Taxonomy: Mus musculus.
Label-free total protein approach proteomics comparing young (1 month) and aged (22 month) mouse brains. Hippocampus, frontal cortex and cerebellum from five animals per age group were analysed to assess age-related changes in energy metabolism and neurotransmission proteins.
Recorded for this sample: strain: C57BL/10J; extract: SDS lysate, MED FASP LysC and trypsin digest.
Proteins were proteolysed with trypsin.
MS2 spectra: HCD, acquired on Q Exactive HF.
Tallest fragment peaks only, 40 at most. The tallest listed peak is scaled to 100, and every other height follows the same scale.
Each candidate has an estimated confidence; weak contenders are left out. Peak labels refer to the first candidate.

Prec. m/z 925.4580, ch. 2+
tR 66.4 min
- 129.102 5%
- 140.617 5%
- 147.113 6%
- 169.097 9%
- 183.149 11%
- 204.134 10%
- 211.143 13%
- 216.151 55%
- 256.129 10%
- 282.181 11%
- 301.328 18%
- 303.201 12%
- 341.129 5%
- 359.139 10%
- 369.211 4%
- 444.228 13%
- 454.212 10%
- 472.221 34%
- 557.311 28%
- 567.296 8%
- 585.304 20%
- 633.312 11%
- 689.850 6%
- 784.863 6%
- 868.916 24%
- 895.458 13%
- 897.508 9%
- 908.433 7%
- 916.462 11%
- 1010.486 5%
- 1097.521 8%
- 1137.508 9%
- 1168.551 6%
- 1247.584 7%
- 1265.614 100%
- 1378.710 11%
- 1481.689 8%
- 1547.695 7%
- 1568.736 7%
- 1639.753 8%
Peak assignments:
147.113 → y1
204.134 → y2
303.201 → y3
895.458 → y8
1010.486 → y9
1097.521 → y10
1168.551 → y11
1265.614 → y12
633.312 → y12^2+
1378.710 → y13
689.850 → y13^2+
1481.689 → y14
1568.736 → y15
784.863 → y15^2+
1639.753 → y16
868.916 → y17^2+
211.143 → b2
282.181 → b3
369.211 → b4
472.221 → b5
585.304 → b6
1547.695 → b15
129.102 → y1-H2O
1247.584 → y12-H2O
454.212 → b5-H2O
567.296 → b6-H2O
183.149 → a2
444.228 → a5
557.311 → a6
916.462 → precursor-H2O^2+
169.097 → internal-PA
256.129 → internal-PAS
359.139 → internal-PASC
Best candidate: LPASCLPASDSFRSDVGK (confidence 99%)
Mods: none; Chemical formula: C79H128N22O27S; Monoisotopic mass: 1848.9040 Da; Matched intensity: 81%; Bonds covered: 13 of 17; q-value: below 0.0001